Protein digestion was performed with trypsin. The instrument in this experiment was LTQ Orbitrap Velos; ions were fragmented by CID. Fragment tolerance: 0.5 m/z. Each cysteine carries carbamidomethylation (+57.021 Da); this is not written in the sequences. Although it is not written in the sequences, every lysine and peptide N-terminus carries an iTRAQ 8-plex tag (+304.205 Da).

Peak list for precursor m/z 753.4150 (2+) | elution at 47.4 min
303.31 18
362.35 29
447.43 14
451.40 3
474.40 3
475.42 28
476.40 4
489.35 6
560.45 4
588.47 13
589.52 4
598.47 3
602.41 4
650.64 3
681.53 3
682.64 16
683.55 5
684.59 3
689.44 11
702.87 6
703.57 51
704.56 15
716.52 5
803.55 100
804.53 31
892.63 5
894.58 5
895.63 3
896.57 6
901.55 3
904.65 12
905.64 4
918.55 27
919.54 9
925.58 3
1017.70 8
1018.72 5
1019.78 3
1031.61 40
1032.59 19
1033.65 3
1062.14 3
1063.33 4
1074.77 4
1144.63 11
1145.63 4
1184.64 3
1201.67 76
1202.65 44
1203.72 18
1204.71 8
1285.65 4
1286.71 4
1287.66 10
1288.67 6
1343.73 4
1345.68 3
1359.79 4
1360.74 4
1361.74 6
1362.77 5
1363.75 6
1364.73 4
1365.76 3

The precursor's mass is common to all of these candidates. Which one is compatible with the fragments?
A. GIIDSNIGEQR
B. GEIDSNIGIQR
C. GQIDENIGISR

Option A, GIIDSNIGEQR. b and y ions with a match: 16 for A, 6 for B and 3 for C.

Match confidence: 0.99
Fragment ions: y2+ = 303.31; b1+ = 362.35; a2+ = 447.43; b2+ = 475.42; b2+ 13C = 476.40; y4+ = 489.35; a3+ = 560.45; b3+ = 588.47; b3+ 13C = 589.52; y5+ = 602.41; b4+ = 703.57; b4+ 13C = 704.56; y6+ = 716.52; y7+ = 803.55; y7+ 13C = 804.53; y8-NH3+ = 901.55; b6+ = 904.65; b6+ 13C = 905.64; y8+ = 918.55; y8+ 13C = 919.54; b7+ = 1017.70; b7+ 13C = 1018.72; y9+ = 1031.61; y9+ 13C = 1032.59; b8+ = 1074.77; y10+ = 1144.63; y10+ 13C = 1145.63